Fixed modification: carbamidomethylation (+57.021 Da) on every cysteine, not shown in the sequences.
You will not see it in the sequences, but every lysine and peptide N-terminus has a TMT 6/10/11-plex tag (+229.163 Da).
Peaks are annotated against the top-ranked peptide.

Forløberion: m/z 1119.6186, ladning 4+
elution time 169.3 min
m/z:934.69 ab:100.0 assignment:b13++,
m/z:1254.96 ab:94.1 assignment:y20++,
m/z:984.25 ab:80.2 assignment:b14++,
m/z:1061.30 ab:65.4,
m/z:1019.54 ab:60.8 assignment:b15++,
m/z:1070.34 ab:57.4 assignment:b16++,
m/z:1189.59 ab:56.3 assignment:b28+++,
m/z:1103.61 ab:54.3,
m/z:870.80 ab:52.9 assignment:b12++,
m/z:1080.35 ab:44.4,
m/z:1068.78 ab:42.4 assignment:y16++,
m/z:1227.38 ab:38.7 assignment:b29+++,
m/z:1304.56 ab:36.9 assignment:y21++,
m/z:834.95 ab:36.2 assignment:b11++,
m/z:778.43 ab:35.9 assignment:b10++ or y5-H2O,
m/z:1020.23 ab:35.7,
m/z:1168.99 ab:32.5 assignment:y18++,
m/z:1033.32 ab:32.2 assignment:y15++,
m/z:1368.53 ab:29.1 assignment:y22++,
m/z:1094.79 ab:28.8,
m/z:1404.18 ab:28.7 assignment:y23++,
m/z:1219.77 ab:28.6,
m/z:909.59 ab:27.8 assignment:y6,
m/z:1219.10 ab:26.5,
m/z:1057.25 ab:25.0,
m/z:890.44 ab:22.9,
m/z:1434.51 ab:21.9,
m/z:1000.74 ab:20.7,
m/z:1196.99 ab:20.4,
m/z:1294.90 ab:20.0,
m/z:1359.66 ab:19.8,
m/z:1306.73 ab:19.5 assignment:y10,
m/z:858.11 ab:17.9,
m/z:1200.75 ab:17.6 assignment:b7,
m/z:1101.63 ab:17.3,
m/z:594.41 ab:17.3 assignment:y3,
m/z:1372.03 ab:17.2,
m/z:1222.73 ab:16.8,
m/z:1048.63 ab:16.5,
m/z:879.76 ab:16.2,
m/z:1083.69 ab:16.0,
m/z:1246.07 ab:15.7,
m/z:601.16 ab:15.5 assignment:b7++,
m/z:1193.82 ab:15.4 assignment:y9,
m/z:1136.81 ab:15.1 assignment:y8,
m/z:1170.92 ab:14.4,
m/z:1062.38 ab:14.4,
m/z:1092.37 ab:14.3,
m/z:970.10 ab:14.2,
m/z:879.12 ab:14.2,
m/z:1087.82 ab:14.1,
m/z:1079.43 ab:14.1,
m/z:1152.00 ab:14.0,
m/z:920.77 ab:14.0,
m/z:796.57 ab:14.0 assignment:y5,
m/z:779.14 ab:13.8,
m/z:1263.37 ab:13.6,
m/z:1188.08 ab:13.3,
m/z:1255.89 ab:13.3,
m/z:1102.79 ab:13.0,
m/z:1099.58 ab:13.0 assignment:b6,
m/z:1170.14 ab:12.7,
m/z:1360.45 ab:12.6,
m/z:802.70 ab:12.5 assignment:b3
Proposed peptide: QSKPVTTPEEIAQVATISANGDKDIGNIISDAM[+15.9949]K with an M+1 precursor
Reliability: 0.75
Other contenders: QSKPVTTPEEIAQVATISAN[+0.9840]GDKDIGNIISDAM[+15.9949]K, 0.15
Protein match: 60 kDa heat shock protein, mitochondrial (Hspd1, P63038)
Organism: Mus musculus

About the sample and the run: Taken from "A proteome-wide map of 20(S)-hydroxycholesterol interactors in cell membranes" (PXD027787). Species of origin: Mus musculus. Conditions of this sample: strain: NIH3T3; material: cell lysate; extract: biotinylated 20(S)-hydroxycholesterol probe pulldown; method: TMT10plex labelling, real-time search. Proteolytic enzyme: trypsin. MS2 fragmentation method: CID. Expect fragment mass errors of up to 0.5 m/z.